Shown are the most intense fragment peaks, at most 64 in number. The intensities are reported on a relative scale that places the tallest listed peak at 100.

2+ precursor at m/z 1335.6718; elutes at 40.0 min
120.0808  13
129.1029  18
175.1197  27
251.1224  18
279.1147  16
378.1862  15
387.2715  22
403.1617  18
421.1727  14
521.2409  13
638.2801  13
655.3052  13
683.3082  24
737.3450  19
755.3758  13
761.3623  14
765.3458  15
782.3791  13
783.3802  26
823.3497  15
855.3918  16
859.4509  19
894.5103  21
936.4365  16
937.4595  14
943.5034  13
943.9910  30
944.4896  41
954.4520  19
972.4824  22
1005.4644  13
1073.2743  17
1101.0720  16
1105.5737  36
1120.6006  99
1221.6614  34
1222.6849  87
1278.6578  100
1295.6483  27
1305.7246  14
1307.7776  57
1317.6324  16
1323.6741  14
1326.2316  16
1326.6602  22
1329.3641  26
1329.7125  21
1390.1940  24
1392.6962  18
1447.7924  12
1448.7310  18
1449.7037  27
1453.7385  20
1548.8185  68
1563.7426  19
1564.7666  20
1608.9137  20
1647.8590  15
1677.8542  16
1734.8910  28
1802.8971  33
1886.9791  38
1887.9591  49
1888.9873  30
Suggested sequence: DFTGISSDISVGNVGTPEGYSTVLVR
Assignment confidence: 90%
Competing matches: -
Error: +4.0 ppm; Bonds covered: 11 of 25; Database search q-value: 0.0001; Neutral mass: 2669.329 Da; Residues the ladder does not order: D1-G4, I5-D8, G12-V14, P17-E18, G19-V23, L24-V25
Matched peaks: 120.0808 [F immonium], 175.1197 [y(1)], 387.2715 [y(3)], 403.1617 [b(4)-H2O], 421.1727 [b(4)], 823.3497 [b(8)], 859.4509 [y(17)-NH3++], 894.5103 [y(8)], 936.4365 [b(9)], 1005.4644 [b(10)-H2O], 1120.6006 [y(10)], 1221.6614 [y(11)], 1278.6578 [y(12)], 1326.6602 [precursor-H2O++], 1449.7037 [b(15)], 1548.8185 [y(15)], 1647.8590 [y(16)], 1734.8910 [y(17)]

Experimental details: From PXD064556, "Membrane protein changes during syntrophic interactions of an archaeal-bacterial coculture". Species listed for the study: Nitratidesulfovibrio vulgaris str. Hildenborough and Methanococcus maripaludis S2. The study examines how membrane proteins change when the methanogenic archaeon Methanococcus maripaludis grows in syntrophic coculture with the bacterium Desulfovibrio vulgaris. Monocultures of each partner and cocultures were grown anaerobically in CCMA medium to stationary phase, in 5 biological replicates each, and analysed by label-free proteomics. Cleavage enzyme: trypsin. Data were collected with HCD fragmentation on Orbitrap Exploris 480.